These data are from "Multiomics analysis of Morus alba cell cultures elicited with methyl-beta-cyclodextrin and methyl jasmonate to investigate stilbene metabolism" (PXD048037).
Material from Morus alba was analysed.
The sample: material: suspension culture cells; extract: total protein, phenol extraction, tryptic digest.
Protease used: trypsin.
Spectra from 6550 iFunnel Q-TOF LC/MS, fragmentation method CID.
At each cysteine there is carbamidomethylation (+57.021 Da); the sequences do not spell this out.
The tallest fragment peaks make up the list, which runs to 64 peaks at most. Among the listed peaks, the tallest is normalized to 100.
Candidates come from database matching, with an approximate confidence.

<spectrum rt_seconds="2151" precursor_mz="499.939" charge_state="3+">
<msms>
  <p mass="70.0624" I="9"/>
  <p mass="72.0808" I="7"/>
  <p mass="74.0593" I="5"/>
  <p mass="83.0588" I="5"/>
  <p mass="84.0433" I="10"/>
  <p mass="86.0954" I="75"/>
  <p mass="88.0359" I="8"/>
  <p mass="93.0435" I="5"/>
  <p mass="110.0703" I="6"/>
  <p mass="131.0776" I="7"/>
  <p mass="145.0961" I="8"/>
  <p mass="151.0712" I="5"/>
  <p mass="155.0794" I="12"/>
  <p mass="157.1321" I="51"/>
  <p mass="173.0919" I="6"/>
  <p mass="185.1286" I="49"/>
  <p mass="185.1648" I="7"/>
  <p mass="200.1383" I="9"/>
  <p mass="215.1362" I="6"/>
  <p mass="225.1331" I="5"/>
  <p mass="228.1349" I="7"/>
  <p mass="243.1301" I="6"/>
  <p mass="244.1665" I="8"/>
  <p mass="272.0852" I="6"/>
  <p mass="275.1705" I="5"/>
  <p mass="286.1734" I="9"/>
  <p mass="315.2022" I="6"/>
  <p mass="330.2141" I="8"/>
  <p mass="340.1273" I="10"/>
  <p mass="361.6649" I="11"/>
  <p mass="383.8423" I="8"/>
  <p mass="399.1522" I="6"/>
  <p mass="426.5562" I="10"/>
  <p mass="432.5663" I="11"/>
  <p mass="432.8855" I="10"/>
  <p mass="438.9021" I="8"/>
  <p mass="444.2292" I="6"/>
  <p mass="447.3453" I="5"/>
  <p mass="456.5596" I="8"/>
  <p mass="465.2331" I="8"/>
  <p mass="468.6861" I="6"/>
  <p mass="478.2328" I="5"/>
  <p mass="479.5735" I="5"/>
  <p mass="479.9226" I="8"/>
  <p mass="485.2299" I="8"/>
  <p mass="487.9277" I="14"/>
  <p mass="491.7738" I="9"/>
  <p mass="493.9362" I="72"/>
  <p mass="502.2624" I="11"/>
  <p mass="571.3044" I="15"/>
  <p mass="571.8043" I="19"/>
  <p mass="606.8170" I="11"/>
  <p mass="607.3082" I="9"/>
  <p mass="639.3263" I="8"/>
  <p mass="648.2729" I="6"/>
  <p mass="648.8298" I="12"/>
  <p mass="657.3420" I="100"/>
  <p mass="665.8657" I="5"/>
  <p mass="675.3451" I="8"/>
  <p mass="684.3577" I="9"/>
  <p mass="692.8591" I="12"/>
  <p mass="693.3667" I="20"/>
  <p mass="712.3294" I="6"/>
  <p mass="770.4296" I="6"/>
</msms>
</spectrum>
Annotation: 571.3044 [y10++]; 606.8170 [y11++]; 657.3420 [y12++]; 692.8591 [y13++]; 185.1286 [b2]; 286.1734 [b3]; 648.8298 [y12-NH3++]; 684.3577 [y13-NH3++]; 157.1321 [a2]; 493.9362 [precursor-H2O+++]; 145.0961 [internal AT-CO]; 155.0794 [internal AT-H2O]; 173.0919 [internal AT]; 200.1383 [internal IN-CO]; 215.1362 [internal TI]; 228.1349 [internal IN]; 72.0808 [immonium V]; 74.0593 [immonium T]; 86.0954 [immonium L/I]; 110.0703 [immonium H]; 571.8043 [y10++ isotope]; 693.3667 [y13++ isotope]
Top candidate: LATASSDHTINVIR (confidence 90%)
Mods: none
Monoisotopic mass: 1496.7947 Da
Intensity explained: 62%
Bonds covered: 4 of 13
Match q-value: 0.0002
Protein match: Protein SEC13-like protein (L484_026263, W9R6B1)
Residues: 80-93
Precursor neutral mass: 1496.795 Da